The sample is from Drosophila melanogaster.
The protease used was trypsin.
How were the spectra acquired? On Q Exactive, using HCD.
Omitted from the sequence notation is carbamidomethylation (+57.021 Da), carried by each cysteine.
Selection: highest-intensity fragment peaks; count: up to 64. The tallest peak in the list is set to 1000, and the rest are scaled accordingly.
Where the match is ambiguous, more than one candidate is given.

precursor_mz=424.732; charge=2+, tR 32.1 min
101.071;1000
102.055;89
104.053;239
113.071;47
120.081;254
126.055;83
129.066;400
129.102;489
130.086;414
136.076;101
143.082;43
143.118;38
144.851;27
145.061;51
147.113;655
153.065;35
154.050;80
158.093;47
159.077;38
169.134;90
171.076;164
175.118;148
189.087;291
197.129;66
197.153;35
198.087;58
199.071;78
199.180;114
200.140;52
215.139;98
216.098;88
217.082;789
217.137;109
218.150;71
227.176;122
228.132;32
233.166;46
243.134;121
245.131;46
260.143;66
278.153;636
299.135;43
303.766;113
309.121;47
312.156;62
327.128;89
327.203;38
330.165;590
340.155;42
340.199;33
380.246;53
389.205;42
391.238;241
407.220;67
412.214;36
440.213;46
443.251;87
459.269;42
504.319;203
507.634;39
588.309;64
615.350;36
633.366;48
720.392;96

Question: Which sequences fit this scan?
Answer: GASEIIMK (confidence 99%)

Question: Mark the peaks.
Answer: 101.07: a2, 102.06: imm E, 104.05: imm M, 129.07: b2, 129.10: y1-18, 130.09: y1-17, 147.11: y1, 159.08: internal AS, 189.09: internal SE-28, 198.09: b3-18, 199.07: internal SE-18, 199.18: internal II-28, 215.14: internal EI-28, 216.10: b3, 217.08: internal SE, 217.14: internal IM-28, 227.18: internal II, 243.13: internal EI, 245.13: internal IM, 260.14: y2-18, 278.15: y2, 312.16: internal SEI-18, 327.13: b4-18, 330.17: internal SEI, 391.24: y3, 440.21: b5-18, 443.25: internal SEII, 504.32: y4, 615.35: y5-18, 633.37: y5, 720.39: y6

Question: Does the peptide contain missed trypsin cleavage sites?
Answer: No site was missed.